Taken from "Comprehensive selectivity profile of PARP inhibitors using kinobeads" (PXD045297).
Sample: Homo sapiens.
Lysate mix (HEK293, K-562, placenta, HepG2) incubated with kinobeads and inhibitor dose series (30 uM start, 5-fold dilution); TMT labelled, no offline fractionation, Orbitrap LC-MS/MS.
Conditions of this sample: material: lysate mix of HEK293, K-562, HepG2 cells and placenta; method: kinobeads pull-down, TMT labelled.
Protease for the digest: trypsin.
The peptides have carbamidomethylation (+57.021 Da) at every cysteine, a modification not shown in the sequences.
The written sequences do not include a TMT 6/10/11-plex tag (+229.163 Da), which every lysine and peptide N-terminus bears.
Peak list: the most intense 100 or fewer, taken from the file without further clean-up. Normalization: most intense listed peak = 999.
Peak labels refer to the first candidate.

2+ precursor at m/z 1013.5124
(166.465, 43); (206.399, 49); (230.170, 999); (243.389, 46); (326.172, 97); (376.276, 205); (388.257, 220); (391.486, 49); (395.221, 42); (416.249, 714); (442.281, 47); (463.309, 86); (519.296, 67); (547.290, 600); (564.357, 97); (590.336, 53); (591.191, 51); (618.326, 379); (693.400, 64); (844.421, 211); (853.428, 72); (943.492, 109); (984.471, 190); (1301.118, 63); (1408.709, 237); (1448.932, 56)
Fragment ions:
376.28: y1 +K
463.31: y2 +S
564.36: y3 +T
693.40: y4 +E
853.43: y5 +C
984.47: y6 +M
1408.71: y10
416.25: b1 +W
547.29: b2 +M
618.33: b3 +A
844.42: b5 +PE
943.49: b6 +V
388.26: a1
519.30: a2
590.34: a3
326.17: int(PEV)
230.17: cleaved tag
Putative IDs:
- WMAPEVVMCETSK (confidence 0.99)
Mods: only the fixed ones | Share of listed intensity explained: 91% | Protein match: STE20-like serine/threonine-protein kinase (SLK, Q9H2G2) | Species: Homo sapiens | Observed mass: 2025.010 Da | Termini: one end was not made by the enzyme